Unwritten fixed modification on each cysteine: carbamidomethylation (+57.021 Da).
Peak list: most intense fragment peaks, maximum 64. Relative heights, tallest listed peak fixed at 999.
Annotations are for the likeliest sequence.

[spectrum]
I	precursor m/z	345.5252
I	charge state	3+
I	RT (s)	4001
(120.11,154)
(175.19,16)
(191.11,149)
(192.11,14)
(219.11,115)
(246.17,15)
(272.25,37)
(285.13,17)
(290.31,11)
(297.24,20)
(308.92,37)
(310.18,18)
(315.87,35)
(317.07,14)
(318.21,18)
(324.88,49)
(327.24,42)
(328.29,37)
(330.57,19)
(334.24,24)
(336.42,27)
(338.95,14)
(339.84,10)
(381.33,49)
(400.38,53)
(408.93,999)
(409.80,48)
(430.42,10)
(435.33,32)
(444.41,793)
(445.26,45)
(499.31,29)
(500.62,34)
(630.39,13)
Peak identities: y2 at 272.25; y3 at 400.38; y4 at 499.31; y5 2+ at 315.87; y6 2+ at 408.93; y7 2+ at 444.41; b2 at 219.11; a2 at 191.11; F immonium at 120.11
Sequence: FAWMVKPR - 99%
Modified residues: none
Theoretical neutral mass: 1033.5531 Da
Cleavages seen: 6 of 7
Protein match: Mitochondrial pyruvate carrier (A0A8W8JL13)
Protein positions: 15-22
Order not fixed by the main ion series: P7-R8

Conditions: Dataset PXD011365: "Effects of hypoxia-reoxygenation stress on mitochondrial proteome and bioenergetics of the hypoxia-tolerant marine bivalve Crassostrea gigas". Species: Magallana gigas. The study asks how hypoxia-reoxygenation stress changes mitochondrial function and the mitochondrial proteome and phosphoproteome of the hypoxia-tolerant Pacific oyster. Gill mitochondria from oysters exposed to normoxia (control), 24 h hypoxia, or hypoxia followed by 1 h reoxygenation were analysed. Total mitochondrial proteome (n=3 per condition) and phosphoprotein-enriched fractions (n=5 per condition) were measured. Experimental condition: material: gill mitochondria; extract: phosphoprotein-enriched mitochondrial proteins. Proteins were digested with trypsin. Ions fragmented via CID. Fragment masses are of low resolution, good to about 0.5 m/z.